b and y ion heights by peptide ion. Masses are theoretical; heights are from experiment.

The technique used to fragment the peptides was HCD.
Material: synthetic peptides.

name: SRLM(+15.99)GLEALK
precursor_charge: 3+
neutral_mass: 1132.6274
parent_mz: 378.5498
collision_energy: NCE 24
x: [561.281, 357.224, 460.277, 630.382, 147.113, 331.234, 260.197, 504.260, 281.144, 244.140, 674.365, 573.361, 252.634, 445.754, 523.805, 803.408, 287.184, 389.212, 777.417, 874.445, 337.686]
rel: [100, 99, 96, 41, 34, 24, 21, 14, 13, 12, 10, 8, 7, 7, 3, 3, 2, 2, 2, 2, 1]
annotation: ["b5", "b3", "y4", "y6", "y1", "y3", "y2", "b4", "b5^2", "b2", "b6", "y5", "b4^2", "y8^2", "y9^2", "b7", "y5^2", "y7^2", "y7", "b8", "b6^2"]

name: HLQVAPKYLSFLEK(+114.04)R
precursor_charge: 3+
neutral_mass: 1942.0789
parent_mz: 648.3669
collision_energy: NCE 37
x: [893.484, 549.314, 251.150, 1006.568, 1169.631, 806.452, 659.383, 417.257, 478.277, 175.119, 546.299, 379.209, 469.266, 1394.779, 697.893, 1297.726, 649.367, 774.462, 525.808, 646.367, 903.517]
rel: [100, 68, 63, 52, 36, 34, 32, 30, 30, 23, 23, 20, 13, 12, 6, 6, 4, 4, 3, 3, 3]
annotation: ["y6", "b5", "b2", "y7", "y8", "y5", "y4", "y2", "b4", "y1", "y3", "b3", "b8^2", "y10", "y10^2", "y9", "y9^2", "b7", "b9^2", "b6", "y14^2"]

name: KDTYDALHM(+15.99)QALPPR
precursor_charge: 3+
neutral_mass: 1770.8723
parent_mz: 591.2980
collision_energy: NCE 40
x: [369.224, 175.119, 681.404, 553.346, 482.309, 807.388, 244.129, 483.253, 828.440, 272.172, 472.727, 623.267, 694.304, 546.245, 173.092, 345.177, 632.827, 822.396, 965.499, 575.313]
rel: [100, 55, 44, 41, 26, 18, 14, 11, 11, 9, 8, 8, 7, 4, 3, 3, 3, 3, 3, 2]
annotation: ["y3", "y1", "y6", "y5", "y4", "b7", "b2", "y8^2", "y7", "y2", "b8^2", "b5", "b6", "b9^2", "b3^2", "b3", "y11^2", "y14^2", "y8", "y10^2"]

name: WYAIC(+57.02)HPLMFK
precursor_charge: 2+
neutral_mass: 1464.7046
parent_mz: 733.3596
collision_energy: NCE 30
x: [1116.569, 635.359, 932.448, 350.150, 421.187, 294.181, 1045.532, 147.113, 772.417, 1279.633, 640.320, 425.222]
rel: [100, 77, 55, 53, 53, 48, 43, 39, 30, 27, 16, 9]
annotation: ["y9", "y5", "y7", "b2", "b3", "y2", "y8", "y1", "y6", "y10", "y10^2", "y3"]

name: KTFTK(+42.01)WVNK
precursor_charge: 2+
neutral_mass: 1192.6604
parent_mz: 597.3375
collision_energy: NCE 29
x: [1065.573, 261.156, 964.525, 933.519, 147.113, 817.457, 1047.562, 834.451, 648.372, 546.303, 716.409, 360.224]
rel: [100, 73, 72, 65, 52, 50, 47, 43, 27, 22, 10, 8]
annotation: ["y8", "y2", "y7", "b7", "y1", "y6", "b8", "b6", "b5", "y4", "y5", "y3"]

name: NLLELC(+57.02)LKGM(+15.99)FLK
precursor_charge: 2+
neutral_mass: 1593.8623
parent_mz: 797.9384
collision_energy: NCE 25
x: [684.375, 1254.658, 1125.616, 228.134, 341.218, 611.322, 1012.532, 1367.743, 470.261, 627.833, 147.113, 852.501, 739.417, 583.345, 740.917, 856.460, 260.197, 563.312, 1335.680, 1188.612, 407.265, 743.376, 1448.764, 554.301, 1041.576]
rel: [100, 69, 68, 65, 63, 57, 57, 47, 43, 38, 29, 28, 25, 20, 19, 19, 18, 15, 15, 14, 13, 13, 13, 7, 5]
annotation: ["y11^2", "y10", "y9", "b2", "b3", "y5", "y8", "y11", "b4", "y10^2", "y1", "y7", "y6", "b5", "y12^2", "b7", "y2", "y9^2", "b11", "b10", "y3", "b6", "b12", "y4", "b9"]

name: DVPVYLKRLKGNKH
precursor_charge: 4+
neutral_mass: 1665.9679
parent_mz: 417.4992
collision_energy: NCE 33
x: [156.077, 628.883, 484.965, 678.417, 215.103, 547.351, 452.614, 419.591, 490.809, 455.236, 284.172, 426.762]
rel: [100, 38, 28, 15, 14, 9, 7, 6, 5, 3, 2, 1]
annotation: ["y1", "y10^2", "y12^3", "y11^2", "b2", "y9^2", "y11^3", "y10^3", "y8^2", "y4", "y2", "y7^2"]

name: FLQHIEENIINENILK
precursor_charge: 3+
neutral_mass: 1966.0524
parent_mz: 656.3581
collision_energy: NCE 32
x: [730.409, 1011.489, 843.493, 1124.573, 897.446, 639.361, 768.404, 506.248, 526.277, 616.366, 260.197, 487.324, 147.113, 956.578, 449.227, 261.160, 373.281, 562.790, 854.439, 384.706, 389.218, 422.250, 1070.620, 1237.658, 740.875]
rel: [100, 85, 79, 32, 25, 23, 19, 18, 16, 14, 11, 11, 9, 7, 6, 5, 5, 5, 4, 2, 2, 2, 2, 2, 1]
annotation: ["y6", "b8", "y7", "b9", "b7", "b5", "b6", "b8^2", "b4", "y5", "y2", "y4", "y1", "y8", "b7^2", "b2", "y3", "b9^2", "b14^2", "b6^2", "b3", "y7^2", "y9", "b10", "b12^2"]

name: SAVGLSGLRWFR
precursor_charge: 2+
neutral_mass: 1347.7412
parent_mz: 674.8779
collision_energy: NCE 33
x: [175.119, 159.076, 315.166, 1174.637, 258.145, 595.843]
rel: [100, 50, 50, 50, 25, 25]
annotation: ["y1", "b2", "b4", "b11", "b3", "y10^2"]

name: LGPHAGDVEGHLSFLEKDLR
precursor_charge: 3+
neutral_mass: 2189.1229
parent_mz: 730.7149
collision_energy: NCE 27
x: [288.203, 951.971, 535.754, 1007.552, 893.460, 175.119, 857.942, 592.296, 773.452, 476.262, 920.520, 660.367, 933.442, 405.224, 635.812, 657.862, 894.457, 1120.636, 648.310, 830.410, 747.378, 771.917, 171.113, 531.325, 961.990, 560.822, 829.431, 403.230]
rel: [100, 56, 41, 41, 38, 28, 27, 24, 20, 16, 16, 15, 15, 14, 13, 13, 13, 13, 12, 12, 11, 11, 9, 9, 8, 7, 7, 4]
annotation: ["y2", "b18^2", "b11^2", "y8", "y16^2", "y1", "y15^2", "b12^2", "y6", "b5", "y7", "y5", "b10", "b4", "b13^2", "y11^2", "b17^2", "y9", "b7", "b16^2", "b8", "y13^2", "b2", "y4", "y17^2", "y9^2", "y14^2", "y3"]